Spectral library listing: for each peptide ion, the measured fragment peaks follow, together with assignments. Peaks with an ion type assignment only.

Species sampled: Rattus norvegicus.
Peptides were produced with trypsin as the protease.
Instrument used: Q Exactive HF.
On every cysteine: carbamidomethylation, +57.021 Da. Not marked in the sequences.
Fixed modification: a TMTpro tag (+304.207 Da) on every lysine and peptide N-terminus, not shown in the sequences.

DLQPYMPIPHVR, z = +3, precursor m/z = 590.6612
110.07(54%) [H immonium]
136.08(15%) [Y immonium]
175.12(9%) [y1]
233.13(24%) [int PY-CO]
235.12(12%) [int PH]
261.12(9%) [int PY]
305.21(8%) [whole tag]
420.24(28%) [b1]
491.27(13%) [y4-NH3]
505.33(5%) [a2]
508.30(37%) [y4]
533.33(30%) [b2]
633.39(10%) [a3]
644.36(4%) [b3-NH3]
661.38(100%) [b3]
701.41(4%) [y6-NH3]
718.44(99%) [y6]
758.44(5%) [b4]
849.48(28%) [y7]
893.51(5%) [a5]
921.50(11%) [b5]
1012.54(9%) [y8]
1109.59(18%) [y9]
Confidence: 0.99

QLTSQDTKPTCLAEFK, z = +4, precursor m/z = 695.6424
120.08(10%) [F immonium]
171.11(3%) [int PT-CO]
181.10(2%) [int PT-H2O]
199.11(3%) [int PT]
201.09(2%) [int AE]
216.10(3%) [int SQ]
246.13(3%) [int CL-CO]
274.12(3%) [int CL]
305.21(14%) [whole tag]
341.13(7%) [int PTC-H2O]
345.16(2%) [int CLA]
359.14(8%) [int PTC]
433.27(14%) [b1]
451.32(34%) [y1]
472.22(5%) [int PTCL]
516.35(4%) [int TK-H2O]
534.36(4%) [int TK]
543.26(4%) [int PTCLA]
546.36(17%) [b2]
598.39(39%) [y2]
629.39(5%) [b3-H2O]
631.37(3%) [int DTK-H2O]
647.40(22%) [b3]
649.38(3%) [int DTK]
672.30(3%) [int PTCLAE]
709.42(5%) [y3-H2O]
716.43(7%) [b4-H2O]
727.43(25%) [y3]
734.44(9%) [b4]
798.47(20%) [y4]
862.50(3%) [b5]
911.55(5%) [y5]
977.52(10%) [b6]
1071.58(2%) [y6]
1078.57(5%) [b7]
1269.69(9%) [y8]
1482.88(19%) [a8]
1492.86(19%) [b8-H2O]
1510.87(100%) [b8]
1708.97(4%) [b10]
1841.01(4%) [a11]
1850.99(2%) [b11-H2O]
1869.01(6%) [b11]
1982.09(4%) [b12]
2053.12(4%) [b13]
2182.17(3%) [b14]
Confidence: 0.99

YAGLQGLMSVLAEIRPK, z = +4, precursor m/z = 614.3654
136.08(4%) [Y immonium]
143.12(15%) [int GL-CO]
171.11(6%) [int GL]
186.09(6%) [int QG]
242.15(5%) [int LQ]
299.17(9%) [int GLQ]
305.21(5%) [whole tag]
440.28(44%) [a1]
451.32(23%) [y1]
511.32(9%) [a2]
539.31(24%) [b2]
548.37(17%) [y2]
568.34(4%) [a3]
596.34(88%) [b3]
681.43(24%) [a4]
687.45(4%) [y3-NH3]
709.42(34%) [b4]
817.56(18%) [y4]
837.48(5%) [b5]
866.50(3%) [a6]
877.47(7%) [b6-NH3]
894.50(12%) [b6]
946.60(10%) [y5]
1017.64(28%) [y6]
1130.72(43%) [y7]
1229.79(27%) [y8]
1316.82(85%) [y9]
1447.86(100%) [y10]
1560.95(22%) [y11]
1617.97(82%) [y12]
1728.01(9%) [y13-H2O]
1729.00(19%) [y13-NH3]
1746.03(19%) [y13]
Confidence: 0.99